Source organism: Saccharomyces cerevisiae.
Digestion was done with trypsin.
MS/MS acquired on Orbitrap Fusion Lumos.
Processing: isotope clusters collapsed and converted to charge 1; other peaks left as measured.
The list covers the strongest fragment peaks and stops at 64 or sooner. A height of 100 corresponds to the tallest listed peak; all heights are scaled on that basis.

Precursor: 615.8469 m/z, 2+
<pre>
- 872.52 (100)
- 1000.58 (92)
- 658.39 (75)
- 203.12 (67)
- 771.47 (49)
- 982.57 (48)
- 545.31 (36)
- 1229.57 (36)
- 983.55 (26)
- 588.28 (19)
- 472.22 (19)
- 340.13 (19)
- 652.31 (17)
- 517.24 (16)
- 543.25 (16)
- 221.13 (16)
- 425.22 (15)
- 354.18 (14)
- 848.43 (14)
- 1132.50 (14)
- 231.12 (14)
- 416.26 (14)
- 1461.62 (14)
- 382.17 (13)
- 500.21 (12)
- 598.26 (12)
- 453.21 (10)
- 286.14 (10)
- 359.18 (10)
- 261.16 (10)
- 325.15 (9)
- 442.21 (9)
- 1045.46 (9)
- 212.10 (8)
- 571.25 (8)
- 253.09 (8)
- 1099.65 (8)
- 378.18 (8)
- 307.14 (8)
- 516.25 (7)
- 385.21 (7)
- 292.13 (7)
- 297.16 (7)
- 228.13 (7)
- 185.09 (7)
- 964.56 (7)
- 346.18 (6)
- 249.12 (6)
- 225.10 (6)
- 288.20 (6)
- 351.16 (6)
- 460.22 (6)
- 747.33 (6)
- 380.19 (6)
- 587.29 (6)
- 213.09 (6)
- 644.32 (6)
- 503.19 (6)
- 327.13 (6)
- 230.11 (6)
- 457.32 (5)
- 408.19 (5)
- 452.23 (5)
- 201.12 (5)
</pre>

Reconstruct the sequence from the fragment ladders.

For precursor m/z 615.8469 and charge 2+: neutral mass 1229.679 Da.

Here is the y series, read from the C-terminus and starting from water plus a proton (19.018):
y2 288.20: +269.18 = a gap (could be L/I + R, in either order)
y3 416.26: +128.06 = Q
y4 545.31: +129.05 = E
y5 658.39: +113.08 = L/I
y6 771.47: +113.08 = L/I
y7 872.52: +101.05 = T
y8 1000.58: +128.06 = Q
y9 1099.65: +99.07 = V
Going from the last y ion to the whole peptide (MH+): 131.04 = M

Reading from the N-terminal end, the b series starts at a proton (1.007):
b2 231.12: +230.11 = a gap (could be M + V, in either order)
b3 359.18: +128.06 = Q
b4 460.22: +101.04 = T

Result: MVQTLLEQ<269.18>, incomplete where a mass is shown. Each L may be isoleucine.

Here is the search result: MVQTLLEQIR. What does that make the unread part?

- IR: calculated 269.185, observed 269.18
Calculated mass 1229.680 Da; observed 1229.679 Da.

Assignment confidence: 0.99
Ion assignments:
872.52 y(7)
1000.58 y(8)
658.39 y(5)
203.12 a(2)
771.47 y(6)
982.57 y(8)-H2O
545.31 y(4)
983.55 y(8)-NH3
231.12 b(2)
416.26 y(3)
359.18 b(3)
442.21 b(4)-H2O
212.10 internal QT-H2O
1099.65 y(9)
228.13 internal VQ
288.20 y(2)
460.22 b(4)
230.11 internal QT